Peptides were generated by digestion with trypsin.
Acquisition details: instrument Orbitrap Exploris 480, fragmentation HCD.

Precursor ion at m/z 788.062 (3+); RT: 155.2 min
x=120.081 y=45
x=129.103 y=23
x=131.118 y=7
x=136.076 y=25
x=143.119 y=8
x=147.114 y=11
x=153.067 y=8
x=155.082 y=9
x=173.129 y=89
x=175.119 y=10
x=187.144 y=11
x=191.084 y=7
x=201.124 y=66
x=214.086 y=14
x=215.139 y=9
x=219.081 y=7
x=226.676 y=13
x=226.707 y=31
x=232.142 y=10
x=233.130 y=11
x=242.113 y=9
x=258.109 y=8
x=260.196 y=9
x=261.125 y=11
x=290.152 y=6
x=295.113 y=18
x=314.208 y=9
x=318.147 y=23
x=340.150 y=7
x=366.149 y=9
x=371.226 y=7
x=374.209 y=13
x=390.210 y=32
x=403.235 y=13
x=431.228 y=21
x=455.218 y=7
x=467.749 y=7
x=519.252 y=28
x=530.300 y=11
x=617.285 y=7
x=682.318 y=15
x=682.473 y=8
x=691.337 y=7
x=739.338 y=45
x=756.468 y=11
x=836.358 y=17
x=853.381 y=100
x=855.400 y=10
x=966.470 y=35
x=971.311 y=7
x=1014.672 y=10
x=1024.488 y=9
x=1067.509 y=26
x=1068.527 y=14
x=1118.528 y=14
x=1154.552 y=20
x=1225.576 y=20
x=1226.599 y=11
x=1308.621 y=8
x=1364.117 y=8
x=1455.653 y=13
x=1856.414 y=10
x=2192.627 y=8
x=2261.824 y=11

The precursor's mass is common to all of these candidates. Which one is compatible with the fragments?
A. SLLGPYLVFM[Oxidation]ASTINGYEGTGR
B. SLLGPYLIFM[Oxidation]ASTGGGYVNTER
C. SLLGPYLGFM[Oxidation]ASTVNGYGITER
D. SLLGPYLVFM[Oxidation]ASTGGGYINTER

Choice A, SLLGPYLVFM[Oxidation]ASTINGYEGTGR. Matches among the b and y ions: 14 for A, 5 for B, 5 for C and 10 for D.

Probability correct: 99%
Ion assignments: 853.38 [y8], 173.13 [a2], 201.12 [b2], 120.08 [imm F], 739.34 [y7], 966.47 [y9], 390.21 [y4], 519.25 [y5], 1067.51 [y10], 136.08 [imm Y], 318.15 [int. GPY], 431.23 [int. LGPY], 1154.55 [y11], 1225.58 [y12], 295.11 [int. FM[Oxidation]], 836.36 [y8-NH3], 682.32 [y6], 374.21 [int. PYL], 261.13 [int. PY], 233.13 [int. PY-CO], 187.14 [int. TI-CO], 175.12 [y1], 232.14 [y2], 155.08 [int. GP], 314.21 [b3], 366.15 [int. FM[Oxidation]A], 215.14 [int. TI], 1308.62 [y13-CH4SO], 371.23 [b4], 219.08 [int. M[Oxidation]A], 191.08 [int. M[Oxidation]A-CO]